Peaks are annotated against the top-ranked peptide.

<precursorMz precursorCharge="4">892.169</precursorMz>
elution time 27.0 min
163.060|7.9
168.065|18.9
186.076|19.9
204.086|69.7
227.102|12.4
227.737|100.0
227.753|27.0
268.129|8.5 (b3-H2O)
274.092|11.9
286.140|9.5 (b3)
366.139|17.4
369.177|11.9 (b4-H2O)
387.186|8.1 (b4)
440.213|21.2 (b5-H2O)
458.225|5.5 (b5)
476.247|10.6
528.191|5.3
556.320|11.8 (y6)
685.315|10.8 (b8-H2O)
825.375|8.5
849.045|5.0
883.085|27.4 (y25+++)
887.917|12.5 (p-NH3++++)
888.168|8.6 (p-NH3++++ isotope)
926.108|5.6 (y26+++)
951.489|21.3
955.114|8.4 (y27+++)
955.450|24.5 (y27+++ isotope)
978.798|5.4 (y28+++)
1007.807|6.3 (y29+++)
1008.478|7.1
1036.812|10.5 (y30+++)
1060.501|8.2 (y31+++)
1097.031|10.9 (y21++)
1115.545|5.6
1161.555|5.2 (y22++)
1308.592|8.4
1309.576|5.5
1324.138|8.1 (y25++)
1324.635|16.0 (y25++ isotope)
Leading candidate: (ac)-ATATASSASEPEVEPQARPEAEGEEDEAKPAGVGR (prob. 90%)
Mods: acetylation on the N-terminus; Chemical formula: C146H233N43O61; Calculated mass: 3564.6452 Da; Explained intensity: 40%; Cleavages seen: 11 of 34; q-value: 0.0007; Residues the ladder does not order: A1-A3, P11-V13, P15-K29, P30-R35

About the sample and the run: The digest was prepared with trypsin. How were the ions fragmented? By HCD.